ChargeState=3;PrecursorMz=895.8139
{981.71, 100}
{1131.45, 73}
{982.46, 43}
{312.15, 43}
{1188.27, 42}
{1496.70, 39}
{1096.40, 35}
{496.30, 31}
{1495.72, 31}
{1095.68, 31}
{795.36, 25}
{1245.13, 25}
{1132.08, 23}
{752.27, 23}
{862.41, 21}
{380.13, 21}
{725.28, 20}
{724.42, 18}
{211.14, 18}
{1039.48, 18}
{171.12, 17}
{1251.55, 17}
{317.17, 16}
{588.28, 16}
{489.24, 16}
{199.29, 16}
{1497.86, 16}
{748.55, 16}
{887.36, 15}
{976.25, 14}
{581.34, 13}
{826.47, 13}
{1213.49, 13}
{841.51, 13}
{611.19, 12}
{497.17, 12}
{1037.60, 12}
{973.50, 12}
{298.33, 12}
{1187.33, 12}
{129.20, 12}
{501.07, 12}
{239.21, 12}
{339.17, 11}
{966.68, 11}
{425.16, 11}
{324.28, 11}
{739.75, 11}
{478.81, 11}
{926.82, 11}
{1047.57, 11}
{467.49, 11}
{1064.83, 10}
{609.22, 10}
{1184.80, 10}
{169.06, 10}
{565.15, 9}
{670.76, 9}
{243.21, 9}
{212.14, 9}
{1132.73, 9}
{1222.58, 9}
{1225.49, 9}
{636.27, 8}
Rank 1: TPILAIDPLQKPGEPENFHVGDIGK - 0.90
Modified residues: none
Elemental formula: C122H193N31O37
Monoisotopic mass: 2684.4174 Da
Precursor mass error: +0.9 ppm
Bonds covered: 12 of 24
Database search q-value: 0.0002
Protein match: Titin isoform X1 (ttn.2, A0AC58GHF7)
Location: 16786-16810
Measured neutral mass: 2684.420 Da
Residues the ladder does not order: P2-I3, P8-K11, P12-F18, I23-K25
Peak annotations: 171.12 -> a(2), 312.15 -> b(3), 317.17 -> y(3), 425.16 -> b(4), 489.24 -> y(5), 496.30 -> b(5), 497.17 -> b(5)+i, 581.34 -> a(6), 588.28 -> y(6), 724.42 -> b(7), 725.28 -> y(7), 748.55 -> y(14)^2, 752.27 -> b(21)^3, 862.41 -> y(24)^3, 981.71 -> y(18)^2, 1039.48 -> y(19)^2, 1095.68 -> y(20)^2, 1131.45 -> y(21)^2, 1495.72 -> y(14)

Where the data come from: Organism of origin: Danio rerio. The sample: material: extracellular vesicles. Digestion of the proteins employed trypsin. Precursors were fragmented using HCD; instrument: LTQ Orbitrap. The fragment scans are low resolution (about ±0.5 m/z).